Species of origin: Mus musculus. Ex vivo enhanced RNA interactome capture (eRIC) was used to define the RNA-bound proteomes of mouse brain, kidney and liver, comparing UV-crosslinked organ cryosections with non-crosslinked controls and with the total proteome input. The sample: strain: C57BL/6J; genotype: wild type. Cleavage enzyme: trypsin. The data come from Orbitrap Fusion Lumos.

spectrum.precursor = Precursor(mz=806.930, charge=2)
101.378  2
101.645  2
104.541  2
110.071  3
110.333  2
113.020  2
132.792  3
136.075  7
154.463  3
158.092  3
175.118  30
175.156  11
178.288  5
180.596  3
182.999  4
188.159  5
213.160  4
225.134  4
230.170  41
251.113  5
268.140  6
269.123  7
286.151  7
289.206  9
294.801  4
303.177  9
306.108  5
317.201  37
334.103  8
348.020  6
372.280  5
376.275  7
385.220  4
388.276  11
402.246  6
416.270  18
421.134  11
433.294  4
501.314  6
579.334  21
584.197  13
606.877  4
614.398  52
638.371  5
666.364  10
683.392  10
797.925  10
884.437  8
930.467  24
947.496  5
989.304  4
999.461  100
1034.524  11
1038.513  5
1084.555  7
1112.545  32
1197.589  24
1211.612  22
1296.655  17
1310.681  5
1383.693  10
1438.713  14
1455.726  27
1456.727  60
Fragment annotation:
136.08  imm Y
158.09  y1-NH3
175.12  y1
213.16  int(IV)
230.17  intact tag
286.15  y2-NH3
289.21  a1
303.18  y2
306.11  int(SW[Dioxidation])
317.20  b1
334.10  int(W[Dioxidation]D)
385.22  y3-NH3
388.28  a2
402.25  y3
416.27  b2
421.13  int(SW[Dioxidation]D)
501.31  y4
579.33  b3
584.20  int(YSW[Dioxidation]D)
614.40  y5
638.37  a4
666.36  b4
797.93  parent-H2O 2+
884.44  b5
930.47  y7-NH3
947.50  y7
999.46  b6
1034.52  y8
1084.56  a7
1112.55  b7
1197.59  y9
1211.61  b8
1296.66  y10
1310.68  b9
Best candidate: [TMT6plex]-SVYSW[Dioxidation]DIVVQR 90%
Formula: C70[13C]4H114N17[15N]O22; Calculated mass: 1611.8460 Da; Bonds covered: 10 of 10; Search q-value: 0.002; Protein: Eukaryotic translation initiation factor 3 subunit D (Eif3d, O70194); Location: 261-271; Species: Mus musculus; Neutral mass: 1611.845 Da